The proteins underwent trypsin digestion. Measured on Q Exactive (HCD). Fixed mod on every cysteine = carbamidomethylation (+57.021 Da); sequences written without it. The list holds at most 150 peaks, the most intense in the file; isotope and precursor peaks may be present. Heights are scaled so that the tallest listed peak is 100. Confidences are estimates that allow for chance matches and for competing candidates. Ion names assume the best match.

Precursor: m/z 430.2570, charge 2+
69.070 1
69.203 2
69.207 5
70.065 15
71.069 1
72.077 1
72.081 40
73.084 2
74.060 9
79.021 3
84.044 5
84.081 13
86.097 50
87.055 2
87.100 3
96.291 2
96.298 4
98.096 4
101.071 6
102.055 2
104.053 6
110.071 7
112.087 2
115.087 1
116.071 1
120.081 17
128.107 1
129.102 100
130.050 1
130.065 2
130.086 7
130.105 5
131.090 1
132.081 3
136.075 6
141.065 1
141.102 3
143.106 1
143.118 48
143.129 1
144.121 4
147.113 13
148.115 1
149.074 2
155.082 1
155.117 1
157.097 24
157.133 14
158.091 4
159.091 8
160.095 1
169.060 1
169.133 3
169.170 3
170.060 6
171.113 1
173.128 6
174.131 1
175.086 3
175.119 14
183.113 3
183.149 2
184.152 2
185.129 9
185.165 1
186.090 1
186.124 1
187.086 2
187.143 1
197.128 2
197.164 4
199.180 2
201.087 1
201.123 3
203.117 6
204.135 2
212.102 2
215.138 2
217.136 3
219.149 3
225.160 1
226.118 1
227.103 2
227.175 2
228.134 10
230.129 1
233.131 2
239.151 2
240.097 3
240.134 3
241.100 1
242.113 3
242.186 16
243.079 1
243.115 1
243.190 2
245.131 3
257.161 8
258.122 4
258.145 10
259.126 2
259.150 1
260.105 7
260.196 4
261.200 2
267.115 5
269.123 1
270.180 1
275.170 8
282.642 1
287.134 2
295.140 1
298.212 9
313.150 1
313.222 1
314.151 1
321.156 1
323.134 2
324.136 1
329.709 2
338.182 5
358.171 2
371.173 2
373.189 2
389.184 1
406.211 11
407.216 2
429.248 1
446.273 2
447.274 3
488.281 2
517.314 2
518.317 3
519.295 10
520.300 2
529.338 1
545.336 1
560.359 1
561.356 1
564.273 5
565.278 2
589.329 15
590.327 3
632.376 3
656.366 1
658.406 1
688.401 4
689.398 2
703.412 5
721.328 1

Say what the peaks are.
147.113 y1, 275.170 y2, 406.211 y3, 519.295 y4, 632.376 y5, 703.412 y6, 157.097 b2, 228.134 b3, 130.086 y1-NH3, 257.161 y2-H2O, 258.145 y2-NH3, 389.184 y3-NH3, 129.102 a2, 143.118 int VA-CO, 157.133 int AI-CO, 171.113 int VA, 185.129 int AI, 199.180 int II-CO, 217.136 int IM-CO, 227.175 int II, 245.131 int IM, 260.105 int MQ, 298.212 int AII, 373.189 int IMQ, 72.081 imm V, 84.044 imm Q-NH3, 84.081 imm K-NH3, 86.097 imm L/I, 101.071 imm Q, 104.053 imm M, 73.084 imm V iso1, 87.100 imm L/I iso1, 131.090 y1-NH3 iso1, 144.121 int VA-CO iso1, 148.115 y1 iso1, 259.150 y2-NH3 iso1, 407.216 y3 iso1, 520.300 y4 iso1

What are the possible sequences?
GVAIIMQK (prob. 99%)

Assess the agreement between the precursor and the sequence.
The calculated m/z is 430.2571, so the error is -0.3 ppm.

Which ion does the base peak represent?
Ion: a2. m/z: 129.102. Corresponds to the first 2 residues (GV), charge 1+, minus CO.

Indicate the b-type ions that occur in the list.
b2 and b3.

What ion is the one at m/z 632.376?
For m/z 632.376, the assignment is y5: the last 5 residues (IIMQK), charge 1+.